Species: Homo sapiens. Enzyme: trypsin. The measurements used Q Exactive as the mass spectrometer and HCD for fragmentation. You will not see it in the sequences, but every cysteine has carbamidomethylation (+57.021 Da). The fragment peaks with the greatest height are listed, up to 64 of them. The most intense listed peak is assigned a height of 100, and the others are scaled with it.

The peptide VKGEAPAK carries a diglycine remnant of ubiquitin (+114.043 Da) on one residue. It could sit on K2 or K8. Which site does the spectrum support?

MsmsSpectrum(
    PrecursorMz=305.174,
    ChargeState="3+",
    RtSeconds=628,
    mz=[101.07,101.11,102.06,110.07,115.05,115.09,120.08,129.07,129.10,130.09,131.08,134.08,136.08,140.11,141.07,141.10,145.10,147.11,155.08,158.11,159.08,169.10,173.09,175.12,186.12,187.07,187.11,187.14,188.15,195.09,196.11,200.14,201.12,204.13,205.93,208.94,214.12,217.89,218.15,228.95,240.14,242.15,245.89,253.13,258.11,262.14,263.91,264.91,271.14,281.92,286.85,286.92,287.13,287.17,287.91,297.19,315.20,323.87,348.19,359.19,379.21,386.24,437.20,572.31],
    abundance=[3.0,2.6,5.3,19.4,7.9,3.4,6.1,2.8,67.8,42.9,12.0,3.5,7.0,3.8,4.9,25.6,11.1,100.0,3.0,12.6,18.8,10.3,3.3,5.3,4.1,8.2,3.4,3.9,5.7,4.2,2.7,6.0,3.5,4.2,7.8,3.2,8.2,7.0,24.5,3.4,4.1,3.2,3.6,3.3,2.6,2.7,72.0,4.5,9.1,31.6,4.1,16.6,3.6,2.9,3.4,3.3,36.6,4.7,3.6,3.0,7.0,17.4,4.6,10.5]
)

The site is K2, that is, VK(+114.04)GEAPAK. The signal assigned to y1+ at 147.11, y2+ at 218.15 and y3+ at 315.20 is compatible with K2 and not with K8.

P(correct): 98%
Explained peaks: 147.11 y1+, 218.15 y2+, 315.20 y3+, 158.11 y3++, 386.24 y4+, 572.31 y6+, 129.10 y1-H2O+, 130.09 y1-NH3+, 200.14 y2-H2O+, 201.12 y2-NH3+, 297.19 y3-H2O+, 240.14 internal APA, 258.11 internal GEA, 101.11 immonium K, 102.06 immonium E